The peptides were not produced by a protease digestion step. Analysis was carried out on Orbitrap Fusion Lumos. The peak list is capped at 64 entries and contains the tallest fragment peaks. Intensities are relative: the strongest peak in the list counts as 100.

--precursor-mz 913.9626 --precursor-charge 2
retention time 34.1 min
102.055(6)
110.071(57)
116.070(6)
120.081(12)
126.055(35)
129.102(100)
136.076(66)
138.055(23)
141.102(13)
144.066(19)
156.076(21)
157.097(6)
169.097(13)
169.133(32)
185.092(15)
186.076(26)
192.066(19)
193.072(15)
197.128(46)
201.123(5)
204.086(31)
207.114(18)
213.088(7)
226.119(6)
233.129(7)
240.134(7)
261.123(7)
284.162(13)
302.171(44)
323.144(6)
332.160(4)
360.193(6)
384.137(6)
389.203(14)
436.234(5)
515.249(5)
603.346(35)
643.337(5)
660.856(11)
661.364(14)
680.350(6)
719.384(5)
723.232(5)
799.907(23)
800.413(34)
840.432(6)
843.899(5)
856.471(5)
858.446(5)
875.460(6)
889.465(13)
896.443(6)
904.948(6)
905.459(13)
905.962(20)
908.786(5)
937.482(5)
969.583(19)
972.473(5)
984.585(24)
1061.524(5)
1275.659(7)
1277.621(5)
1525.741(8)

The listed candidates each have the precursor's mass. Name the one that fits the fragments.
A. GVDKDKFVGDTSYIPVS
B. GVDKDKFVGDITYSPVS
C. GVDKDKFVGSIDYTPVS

It is B, GVDKDKFVGDITYSPVS. Looking at matched b and y ions, we get 7 for A, 9 for B and 6 for C.

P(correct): 0.99
Ion assignments: 120.081 -> imm(F), 129.102 -> a2, 136.076 -> imm(Y), 157.097 -> b2, 284.162 -> y3-18, 302.171 -> y3, 389.203 -> y4, 436.234 -> b8-18^2+, 515.249 -> b5, 643.337 -> b6, 889.465 -> b8, 904.948 -> p-18^2+, 905.459 -> p-17^2+, 905.962 -> p-17^2+ M+1, 1061.524 -> b10, 1275.659 -> b12, 1525.741 -> b14